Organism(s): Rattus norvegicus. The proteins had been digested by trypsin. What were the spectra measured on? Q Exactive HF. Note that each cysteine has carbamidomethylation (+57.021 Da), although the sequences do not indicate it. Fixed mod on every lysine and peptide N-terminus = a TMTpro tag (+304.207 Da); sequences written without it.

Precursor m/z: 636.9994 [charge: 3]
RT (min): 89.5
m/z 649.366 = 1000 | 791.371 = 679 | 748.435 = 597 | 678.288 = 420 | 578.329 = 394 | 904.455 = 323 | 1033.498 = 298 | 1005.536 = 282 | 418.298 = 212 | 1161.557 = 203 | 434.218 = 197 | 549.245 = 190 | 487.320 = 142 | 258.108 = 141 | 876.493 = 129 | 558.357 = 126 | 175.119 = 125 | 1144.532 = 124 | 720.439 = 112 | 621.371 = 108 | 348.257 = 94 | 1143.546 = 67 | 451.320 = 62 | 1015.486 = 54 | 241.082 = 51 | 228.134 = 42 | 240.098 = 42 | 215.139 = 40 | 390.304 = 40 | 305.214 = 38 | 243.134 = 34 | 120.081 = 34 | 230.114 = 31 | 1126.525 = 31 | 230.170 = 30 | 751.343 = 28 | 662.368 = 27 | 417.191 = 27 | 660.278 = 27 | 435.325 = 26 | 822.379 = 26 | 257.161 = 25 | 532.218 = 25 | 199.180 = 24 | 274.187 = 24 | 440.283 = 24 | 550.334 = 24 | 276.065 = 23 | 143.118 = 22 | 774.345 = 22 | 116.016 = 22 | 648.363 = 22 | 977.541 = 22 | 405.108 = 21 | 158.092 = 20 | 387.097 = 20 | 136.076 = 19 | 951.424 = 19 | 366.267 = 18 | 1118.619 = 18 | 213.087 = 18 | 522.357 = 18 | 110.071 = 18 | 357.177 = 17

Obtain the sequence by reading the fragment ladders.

The precursor ion (m/z 636.9994, charge 3+) has a neutral mass of 1907.976 Da.

Here is the y series, read from the C-terminus and starting from water plus a proton (19.018):
y1 175.119: +156.101 = R
y2 274.187: +99.068 = V
y3 434.218: +160.031 = C(+57.02)
y4 549.245: +115.027 = D
y5 678.288: +129.043 = E
y6 791.371: +113.083 = L/I
y7 904.455: +113.084 = L/I
y8 1033.498: +129.043 = E
y9 1161.557: +128.059 = Q
Step from the final y ion to the whole peptide (MH+): 747.43 = a stretch that the mass alone does not identify

The b series is read from the N-terminus and starts from a proton (1.007):
b1 418.298: +417.291 = L/I with the terminal +304.21
b2 578.329: +160.031 = C(+57.02)
b3 649.366: +71.037 = A
b4 748.435: +99.069 = V
b5 876.493: +128.058 = Q
b6 1005.536: +129.043 = E
b7 1118.619: +113.083 = L/I

Sequence matched: ICAVQEIIEDCVR (theoretical mass 1907.977 Da). Telling L from I takes more than these masses.

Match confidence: 0.99
Marked peaks: b3 = 649.366, y6 = 791.371, b4 = 748.435, y5 = 678.288, b2 = 578.329, y7 = 904.455, y8 = 1033.498, b6 = 1005.536, b1 = 418.298, y9 = 1161.557, y3 = 434.218, y4 = 549.245, internal QE = 258.108, b5 = 876.493, y1 = 175.119, y9-17 = 1144.532, a4 = 720.439, a3 = 621.371, y9-18 = 1143.546, y8-18 = 1015.486, internal VQ = 228.134, internal QE-18 = 240.098, internal EI-28 = 215.139, a1 = 390.304, cleaved tag = 305.214, internal EI = 243.134, internal QE-28 = 230.114, y3-17 = 417.191, y5-18 = 660.278, y2-17 = 257.161, y4-17 = 532.218, y2 = 274.187, a2 = 550.334, internal DC = 276.065, y6-17 = 774.345, a6 = 977.541, internal EDC = 405.108, y1-17 = 158.092, internal EDC-18 = 387.097, b7 = 1118.619, internal VQE = 357.177